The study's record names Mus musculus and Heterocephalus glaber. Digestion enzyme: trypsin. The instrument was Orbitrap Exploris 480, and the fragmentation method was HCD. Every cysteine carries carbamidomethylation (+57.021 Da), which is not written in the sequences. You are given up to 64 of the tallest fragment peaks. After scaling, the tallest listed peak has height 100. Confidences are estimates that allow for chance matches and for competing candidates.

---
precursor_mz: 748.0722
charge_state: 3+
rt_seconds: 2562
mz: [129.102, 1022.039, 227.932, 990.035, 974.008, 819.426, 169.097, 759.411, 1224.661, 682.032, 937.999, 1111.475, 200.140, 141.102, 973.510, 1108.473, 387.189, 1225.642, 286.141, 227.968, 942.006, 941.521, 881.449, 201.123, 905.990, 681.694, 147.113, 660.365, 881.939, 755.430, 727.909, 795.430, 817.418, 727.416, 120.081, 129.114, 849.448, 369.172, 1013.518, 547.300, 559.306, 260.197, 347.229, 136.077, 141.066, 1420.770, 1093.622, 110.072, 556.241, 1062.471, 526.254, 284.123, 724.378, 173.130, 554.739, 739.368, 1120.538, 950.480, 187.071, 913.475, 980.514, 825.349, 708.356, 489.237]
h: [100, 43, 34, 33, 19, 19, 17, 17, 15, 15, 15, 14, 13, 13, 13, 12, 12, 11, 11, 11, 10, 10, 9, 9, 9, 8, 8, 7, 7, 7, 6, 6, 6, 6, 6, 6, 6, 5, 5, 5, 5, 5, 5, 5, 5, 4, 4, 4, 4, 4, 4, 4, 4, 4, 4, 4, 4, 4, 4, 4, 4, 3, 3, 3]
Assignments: 129.102 y1-H2O; 129.114 R immonium; 147.113 y1; 200.140 b2; 260.197 y2; 347.229 y3; 526.254 PALED internal; 559.306 y5-CH4SO; 681.694 y18+++; 682.032 y18+++ isotope; 708.356 b7-NH3; 727.416 y13-CH4SO++; 755.430 y7-CH4SO; 759.411 y13++; 819.426 y7; 849.448 y15-CH4SO++; 881.449 y15++; 905.990 y16-CH4SO++; 937.999 y16++; 950.480 y8; 973.510 y17++; 974.008 y17++ isotope; 990.035 y18-CH4SO++; 1013.518 y18-NH3++; 1022.039 y18++
Rank 1: AKPALEDLRQGLMPVM(+15.99)ESLK, 98%
PTMs: oxidation on M16 | Calculated monoisotopic mass: 2241.1861 Da | Error: +3.9 ppm | Source protein: Apolipoprotein A-I (Apoa1, G5BQH5) | Residues: 228-247 | Protein's organism: Heterocephalus glaber | Neutral mass: 2241.195 Da | Residues the ladder does not order: A1-K2, E6-D7, L8-L12, P14-E17